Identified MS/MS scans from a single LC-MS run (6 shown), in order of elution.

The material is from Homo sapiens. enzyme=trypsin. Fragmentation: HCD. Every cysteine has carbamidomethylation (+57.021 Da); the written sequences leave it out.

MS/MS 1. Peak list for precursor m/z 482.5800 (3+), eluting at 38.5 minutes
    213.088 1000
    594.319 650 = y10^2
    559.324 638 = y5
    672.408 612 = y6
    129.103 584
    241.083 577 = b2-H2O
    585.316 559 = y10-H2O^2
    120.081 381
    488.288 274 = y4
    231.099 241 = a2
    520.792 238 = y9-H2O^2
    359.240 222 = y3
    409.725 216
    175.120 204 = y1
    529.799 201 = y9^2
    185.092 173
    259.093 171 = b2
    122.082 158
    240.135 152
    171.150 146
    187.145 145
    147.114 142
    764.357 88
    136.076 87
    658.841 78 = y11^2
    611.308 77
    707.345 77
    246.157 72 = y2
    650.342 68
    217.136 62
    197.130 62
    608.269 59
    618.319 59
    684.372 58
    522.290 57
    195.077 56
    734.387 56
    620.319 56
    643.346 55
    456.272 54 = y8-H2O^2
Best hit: [+42.0106]-SEEEEKLAELAR
Estimated confidence: secure, 99%

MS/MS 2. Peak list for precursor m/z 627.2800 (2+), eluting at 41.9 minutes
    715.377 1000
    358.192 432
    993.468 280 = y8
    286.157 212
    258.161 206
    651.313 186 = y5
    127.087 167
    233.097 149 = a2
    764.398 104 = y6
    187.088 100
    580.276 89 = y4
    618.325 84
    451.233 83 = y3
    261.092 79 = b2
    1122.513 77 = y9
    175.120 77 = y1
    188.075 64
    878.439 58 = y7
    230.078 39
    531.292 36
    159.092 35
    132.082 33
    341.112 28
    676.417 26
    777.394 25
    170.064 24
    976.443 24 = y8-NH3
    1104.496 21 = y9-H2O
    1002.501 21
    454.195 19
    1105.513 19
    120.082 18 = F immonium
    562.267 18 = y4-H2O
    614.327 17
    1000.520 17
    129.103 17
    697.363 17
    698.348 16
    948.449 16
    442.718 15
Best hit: MEN[+0.9840]NLAEFER
Estimated confidence: secure, 98%

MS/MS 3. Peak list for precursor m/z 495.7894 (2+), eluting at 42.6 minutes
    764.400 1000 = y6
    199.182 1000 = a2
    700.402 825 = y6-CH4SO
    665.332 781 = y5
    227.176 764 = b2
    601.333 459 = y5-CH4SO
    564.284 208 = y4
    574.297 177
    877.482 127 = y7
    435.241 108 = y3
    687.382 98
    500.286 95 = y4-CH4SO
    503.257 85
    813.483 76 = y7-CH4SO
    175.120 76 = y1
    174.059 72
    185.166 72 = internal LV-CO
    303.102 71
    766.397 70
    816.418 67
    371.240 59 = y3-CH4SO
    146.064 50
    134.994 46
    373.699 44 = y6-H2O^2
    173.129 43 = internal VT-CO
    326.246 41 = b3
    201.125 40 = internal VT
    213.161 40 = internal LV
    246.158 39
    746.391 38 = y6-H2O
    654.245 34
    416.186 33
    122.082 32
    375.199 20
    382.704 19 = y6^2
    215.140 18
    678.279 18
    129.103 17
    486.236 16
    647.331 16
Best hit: LLVTELM[+15.9949]R
Estimated confidence: secure, 99%

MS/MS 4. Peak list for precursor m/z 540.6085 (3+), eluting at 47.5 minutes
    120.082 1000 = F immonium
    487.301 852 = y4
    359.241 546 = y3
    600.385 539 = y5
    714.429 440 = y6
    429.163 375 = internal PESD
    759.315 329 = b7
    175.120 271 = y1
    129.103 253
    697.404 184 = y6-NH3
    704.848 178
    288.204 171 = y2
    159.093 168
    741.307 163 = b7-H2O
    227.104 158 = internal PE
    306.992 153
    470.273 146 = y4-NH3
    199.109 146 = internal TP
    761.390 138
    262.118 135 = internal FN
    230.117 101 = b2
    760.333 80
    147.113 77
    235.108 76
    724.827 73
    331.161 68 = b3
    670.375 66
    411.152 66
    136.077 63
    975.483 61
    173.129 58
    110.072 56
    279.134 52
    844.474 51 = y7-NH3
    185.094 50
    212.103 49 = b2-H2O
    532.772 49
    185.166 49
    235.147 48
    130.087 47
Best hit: QTTPESDFNLQALR
Estimated confidence: secure, 99%

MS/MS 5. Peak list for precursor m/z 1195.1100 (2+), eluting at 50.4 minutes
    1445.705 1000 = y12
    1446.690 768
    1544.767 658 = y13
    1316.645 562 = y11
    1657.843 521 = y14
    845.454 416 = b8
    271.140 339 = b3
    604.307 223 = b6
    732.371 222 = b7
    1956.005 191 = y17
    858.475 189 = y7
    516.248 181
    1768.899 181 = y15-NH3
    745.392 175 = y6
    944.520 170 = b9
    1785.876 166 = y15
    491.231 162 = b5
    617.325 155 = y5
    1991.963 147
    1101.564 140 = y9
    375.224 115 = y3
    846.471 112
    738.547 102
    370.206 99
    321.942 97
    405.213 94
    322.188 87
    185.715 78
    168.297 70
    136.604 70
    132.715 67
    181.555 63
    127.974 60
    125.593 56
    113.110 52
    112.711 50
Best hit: AAQYGLQLVESQNELQNQLDK
Estimated confidence: secure, 99%

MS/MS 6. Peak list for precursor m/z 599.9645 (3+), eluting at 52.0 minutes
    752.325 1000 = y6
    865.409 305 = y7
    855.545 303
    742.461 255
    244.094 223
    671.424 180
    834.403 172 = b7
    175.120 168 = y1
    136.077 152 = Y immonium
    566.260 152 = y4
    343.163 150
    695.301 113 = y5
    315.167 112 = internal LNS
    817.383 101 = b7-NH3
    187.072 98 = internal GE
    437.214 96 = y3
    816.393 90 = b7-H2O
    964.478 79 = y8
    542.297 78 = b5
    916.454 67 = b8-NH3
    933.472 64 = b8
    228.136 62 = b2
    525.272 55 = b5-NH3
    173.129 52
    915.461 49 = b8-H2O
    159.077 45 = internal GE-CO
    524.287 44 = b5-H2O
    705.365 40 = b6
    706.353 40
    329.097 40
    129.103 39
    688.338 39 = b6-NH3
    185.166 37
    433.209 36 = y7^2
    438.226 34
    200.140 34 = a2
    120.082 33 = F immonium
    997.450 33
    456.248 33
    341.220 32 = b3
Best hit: QVLNSYEVLGEEFDR
Estimated confidence: secure, 99%